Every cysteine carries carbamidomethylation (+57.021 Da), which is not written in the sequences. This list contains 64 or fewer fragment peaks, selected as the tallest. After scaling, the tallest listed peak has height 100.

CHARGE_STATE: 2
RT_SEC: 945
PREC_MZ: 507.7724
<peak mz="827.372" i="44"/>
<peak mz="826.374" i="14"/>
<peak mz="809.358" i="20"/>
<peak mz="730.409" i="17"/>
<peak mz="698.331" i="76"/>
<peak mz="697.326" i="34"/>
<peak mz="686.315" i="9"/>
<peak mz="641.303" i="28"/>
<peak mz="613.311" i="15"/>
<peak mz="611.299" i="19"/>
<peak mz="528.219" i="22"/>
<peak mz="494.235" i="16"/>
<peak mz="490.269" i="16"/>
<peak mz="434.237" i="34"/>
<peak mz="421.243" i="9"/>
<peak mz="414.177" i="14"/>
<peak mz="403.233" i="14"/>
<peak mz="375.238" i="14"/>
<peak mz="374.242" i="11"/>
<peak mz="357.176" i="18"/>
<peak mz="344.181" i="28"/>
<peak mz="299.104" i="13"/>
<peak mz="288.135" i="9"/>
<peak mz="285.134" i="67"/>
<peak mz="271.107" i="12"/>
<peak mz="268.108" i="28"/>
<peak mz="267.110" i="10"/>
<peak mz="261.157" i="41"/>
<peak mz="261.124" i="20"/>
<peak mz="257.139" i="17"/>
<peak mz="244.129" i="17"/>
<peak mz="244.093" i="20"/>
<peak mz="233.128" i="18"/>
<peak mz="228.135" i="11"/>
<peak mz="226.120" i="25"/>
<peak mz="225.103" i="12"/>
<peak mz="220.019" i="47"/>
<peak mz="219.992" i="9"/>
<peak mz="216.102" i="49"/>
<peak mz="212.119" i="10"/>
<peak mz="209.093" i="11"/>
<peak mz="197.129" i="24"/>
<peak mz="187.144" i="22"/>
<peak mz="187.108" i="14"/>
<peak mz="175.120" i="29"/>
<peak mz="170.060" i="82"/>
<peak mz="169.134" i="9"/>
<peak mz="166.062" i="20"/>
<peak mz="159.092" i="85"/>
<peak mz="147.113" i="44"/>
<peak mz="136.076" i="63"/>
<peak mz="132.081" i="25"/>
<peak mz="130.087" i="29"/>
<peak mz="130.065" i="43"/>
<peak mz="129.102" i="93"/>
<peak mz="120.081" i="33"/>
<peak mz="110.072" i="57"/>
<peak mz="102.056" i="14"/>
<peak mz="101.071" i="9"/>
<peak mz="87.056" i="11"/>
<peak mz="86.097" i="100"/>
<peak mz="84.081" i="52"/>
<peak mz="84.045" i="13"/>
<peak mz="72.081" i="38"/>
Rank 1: FHENIINK 99%
Modifications: none
Precursor mass error: +0.8 ppm
Intensity explained: 42%
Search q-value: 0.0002
Source protein: ATP-dependent RNA helicase, putative (PF3D7_0602100, C6KSM1)
Location: 1062-1069
Organism: Plasmodium falciparum
Neutral mass: 1013.530 Da
Order not shown by the fragments: none
Peak labels: 86.097 [Imm-L/I]; 129.102 [y1-H2O]; 285.134 [b2]; 110.072 [Imm-H]; 84.081 [Imm-K-NH3]; 147.113 [y1]; 261.157 [y2]; 434.237 [y7^2]; 120.081 [Imm-F]; 130.087 [y1-NH3]; 641.303 [b5]; 528.219 [b4]; 357.176 [int(ENI)]; 244.129 [y2-NH3]; 257.139 [a2]; 730.409 [y6]; 494.235 [int(HENI)]; 613.311 [a5]; 414.177 [b3]; 102.056 [Imm-E]; 84.045 [Imm-E-H2O]; 374.242 [y3]; 87.056 [Imm-N]

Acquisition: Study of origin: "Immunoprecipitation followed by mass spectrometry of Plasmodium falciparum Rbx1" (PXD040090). Sample: Plasmodium falciparum 3D7. Conditions of this sample: treatment: Myc-Trap immunoprecipitation; extract: anti-Myc immunoprecipitate eluate. The protein sample was treated with trypsin for digestion. The peptide ions were fragmented by HCD; the mass spectrometer was Q Exactive HF.